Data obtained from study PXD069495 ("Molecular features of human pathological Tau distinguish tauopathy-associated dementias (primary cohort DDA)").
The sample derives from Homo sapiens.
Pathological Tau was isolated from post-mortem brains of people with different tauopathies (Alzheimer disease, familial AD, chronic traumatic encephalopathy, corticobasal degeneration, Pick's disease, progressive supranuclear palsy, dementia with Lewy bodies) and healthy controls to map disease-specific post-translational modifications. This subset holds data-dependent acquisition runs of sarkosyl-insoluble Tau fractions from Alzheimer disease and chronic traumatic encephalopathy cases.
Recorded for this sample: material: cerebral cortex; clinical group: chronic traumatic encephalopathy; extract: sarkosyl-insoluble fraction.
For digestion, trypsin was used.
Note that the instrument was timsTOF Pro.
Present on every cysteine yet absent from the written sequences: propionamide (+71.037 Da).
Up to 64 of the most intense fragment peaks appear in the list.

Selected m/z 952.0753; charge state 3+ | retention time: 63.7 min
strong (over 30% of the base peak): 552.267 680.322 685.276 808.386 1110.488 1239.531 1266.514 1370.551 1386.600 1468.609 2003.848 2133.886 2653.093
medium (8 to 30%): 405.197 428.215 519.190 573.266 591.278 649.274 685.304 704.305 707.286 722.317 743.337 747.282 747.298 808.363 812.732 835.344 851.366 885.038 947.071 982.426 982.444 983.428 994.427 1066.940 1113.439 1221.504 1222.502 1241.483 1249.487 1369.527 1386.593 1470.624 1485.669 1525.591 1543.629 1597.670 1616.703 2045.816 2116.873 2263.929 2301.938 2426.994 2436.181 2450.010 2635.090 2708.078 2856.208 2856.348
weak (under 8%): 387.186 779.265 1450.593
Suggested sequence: TTPQYMENM[Oxidation]EQVFEQCQQFEEK
Est. probability: 0.99
Modified residues: oxidation on M9; Chemical formula: C121H180N30O44S3; Calculated mass: 2853.1932 Da; Share of listed intensity explained: 59%; Bonds covered: 15 of 21; Protein match: Protein kinase C and casein kinase substrate in neurons protein 1 (PACSIN1, Q9BY11); Species: Homo sapiens
Fragment assignments: 1110.488 y(8); 1386.600 y(10); 1468.609 b(12); 1239.531 y(9); 552.267 y(4); 808.386 y(6); 680.322 y(5); 2003.848 y(15); 1485.669 y(11); 851.366 b(7); 722.317 b(6); 2263.929 y(17); 1241.483 b(10); 743.337 y(11)++; 2450.010 b(19); 2426.994 y(18); 983.428 y(7) M+1; 591.278 b(5); 1222.502 y(9)-NH3; 405.197 y(3); 982.426 y(7); 1597.670 b(13)-H2O; 428.215 b(4); 519.190 internal-NM[Oxidation]EQ; 573.266 b(5)-H2O; 704.305 b(6)-H2O; 2635.090 y(20)-NH3; 1066.940 y(16)++; 2708.078 b(21); 1450.593 b(12)-H2O; 387.186 y(3)-H2O